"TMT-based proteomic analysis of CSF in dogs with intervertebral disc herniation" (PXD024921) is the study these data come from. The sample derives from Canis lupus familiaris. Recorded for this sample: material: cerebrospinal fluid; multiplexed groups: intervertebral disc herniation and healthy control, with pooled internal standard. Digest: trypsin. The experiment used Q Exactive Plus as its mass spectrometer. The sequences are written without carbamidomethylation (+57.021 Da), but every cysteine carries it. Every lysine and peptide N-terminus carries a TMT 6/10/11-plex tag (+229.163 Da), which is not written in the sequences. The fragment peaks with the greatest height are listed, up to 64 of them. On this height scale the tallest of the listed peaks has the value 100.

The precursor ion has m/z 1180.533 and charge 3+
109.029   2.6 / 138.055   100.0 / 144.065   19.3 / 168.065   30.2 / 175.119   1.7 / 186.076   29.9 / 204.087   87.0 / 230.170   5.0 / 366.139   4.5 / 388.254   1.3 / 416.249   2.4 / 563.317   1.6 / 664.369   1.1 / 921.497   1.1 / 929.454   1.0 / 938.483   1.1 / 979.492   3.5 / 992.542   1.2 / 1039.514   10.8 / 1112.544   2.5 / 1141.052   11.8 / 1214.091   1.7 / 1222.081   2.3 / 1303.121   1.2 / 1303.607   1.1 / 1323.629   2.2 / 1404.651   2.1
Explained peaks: y1 +R 175.119; b1 +W 416.249; b2 +F 563.317; b3 +T 664.369; b6 +SGL 921.497; b7 +A 992.542; a1 388.254; ox HexNAc fragment 138.055; ox HexNAc fragment 144.065; ox HexNAc-2H2O 168.065; ox HexNAc-H2O 186.076; ox HexNAc 204.087; ox HexHexNAc 366.139; Y1(2+) 1039.514; Y2(2+) 1141.052; Y3(2+) 1222.081; Y4(2+) 1303.121; tag ion 230.170
Shortlist:
* WFTSGLASNSSWFR, glycosylated (about 1664 Da of glycan, composition uncertain), taking the precursor as the M+1 isotope peak | 90%
Neutral mass: 3538.577 Da